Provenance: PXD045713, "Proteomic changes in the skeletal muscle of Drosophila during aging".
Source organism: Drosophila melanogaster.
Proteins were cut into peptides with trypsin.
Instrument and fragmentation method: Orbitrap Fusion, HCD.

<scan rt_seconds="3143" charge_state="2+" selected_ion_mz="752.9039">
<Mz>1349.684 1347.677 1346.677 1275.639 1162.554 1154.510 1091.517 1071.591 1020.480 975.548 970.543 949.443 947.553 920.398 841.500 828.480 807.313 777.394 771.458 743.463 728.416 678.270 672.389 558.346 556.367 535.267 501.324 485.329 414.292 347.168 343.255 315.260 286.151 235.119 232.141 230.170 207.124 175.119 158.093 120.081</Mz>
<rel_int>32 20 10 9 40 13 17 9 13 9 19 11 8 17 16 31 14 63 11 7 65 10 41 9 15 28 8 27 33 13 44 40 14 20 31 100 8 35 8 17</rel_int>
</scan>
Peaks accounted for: 230.17 whole tag | 728.42 b6 | 777.39 y6 | 343.26 b1 | 1162.55 y11 | 315.26 a1 | 175.12 y1 | 414.29 b2 | 535.27 y4 | 485.33 b3 | 970.54 b8 | 1091.52 y10 | 841.50 b7 | 556.37 b4 | 286.15 y2-NH3 | 1020.48 y9 | 949.44 y8 | 1071.59 b9 | 158.09 y1-NH3
Candidate sequences:
* [+229.1629]-IAAAGDLETMQR (secure, 99%)
Calculated monoisotopic mass: 1503.7918 Da
Intensity explained: 64%
Bonds covered: 9 of 11
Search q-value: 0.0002
Source protein: Leucine-rich PPR motif-containing protein, mitochondrial (bsf, Q9VJ86)
Neutral mass: 1503.793 Da
Order taken from the database: G5-D6, M10-Q11